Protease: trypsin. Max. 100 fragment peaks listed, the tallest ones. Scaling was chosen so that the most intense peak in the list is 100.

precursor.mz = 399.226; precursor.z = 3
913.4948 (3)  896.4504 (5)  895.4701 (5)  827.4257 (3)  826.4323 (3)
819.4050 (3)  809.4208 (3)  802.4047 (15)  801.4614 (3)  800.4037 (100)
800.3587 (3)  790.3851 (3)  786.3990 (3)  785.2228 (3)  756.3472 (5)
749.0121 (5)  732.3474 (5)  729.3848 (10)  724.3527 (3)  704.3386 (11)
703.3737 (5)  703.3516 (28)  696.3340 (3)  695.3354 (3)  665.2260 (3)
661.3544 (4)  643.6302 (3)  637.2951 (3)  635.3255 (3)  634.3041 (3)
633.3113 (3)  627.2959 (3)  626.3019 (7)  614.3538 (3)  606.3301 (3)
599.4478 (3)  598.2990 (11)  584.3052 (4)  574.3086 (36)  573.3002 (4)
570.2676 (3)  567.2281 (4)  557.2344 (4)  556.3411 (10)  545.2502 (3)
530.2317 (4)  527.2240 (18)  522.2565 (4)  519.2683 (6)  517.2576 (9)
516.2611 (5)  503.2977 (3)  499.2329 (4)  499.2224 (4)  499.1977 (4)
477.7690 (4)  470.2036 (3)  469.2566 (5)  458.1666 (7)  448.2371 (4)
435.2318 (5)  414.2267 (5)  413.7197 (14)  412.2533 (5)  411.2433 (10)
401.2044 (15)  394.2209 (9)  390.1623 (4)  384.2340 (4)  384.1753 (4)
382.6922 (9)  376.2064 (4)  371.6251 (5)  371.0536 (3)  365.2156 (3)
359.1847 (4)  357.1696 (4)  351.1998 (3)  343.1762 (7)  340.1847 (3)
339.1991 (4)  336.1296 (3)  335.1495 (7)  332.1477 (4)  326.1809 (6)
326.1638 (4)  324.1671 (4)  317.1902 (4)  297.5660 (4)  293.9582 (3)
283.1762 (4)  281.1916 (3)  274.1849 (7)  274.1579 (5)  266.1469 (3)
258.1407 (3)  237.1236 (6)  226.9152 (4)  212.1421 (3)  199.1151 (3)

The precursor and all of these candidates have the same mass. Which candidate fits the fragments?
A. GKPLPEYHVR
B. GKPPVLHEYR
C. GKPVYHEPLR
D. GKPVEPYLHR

Answer: A (GKPLPEYHVR).

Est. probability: 99%
Ion assignments: 266.1469 [b3-NH3] | 274.1849 [y2] | 283.1762 [b3] | 340.1847 [internal LPE] | 343.1762 [y5-H2O 2+] | 390.1623 [internal PEY] | 394.2209 [y3-NH3] | 411.2433 [y3] | 448.2371 [y7-H2O 2+] | 527.2240 [internal PEYH] | 574.3086 [y4] | 703.3516 [y5] | 800.4037 [y6] | 895.4701 [y7-H2O] | 913.4948 [y7]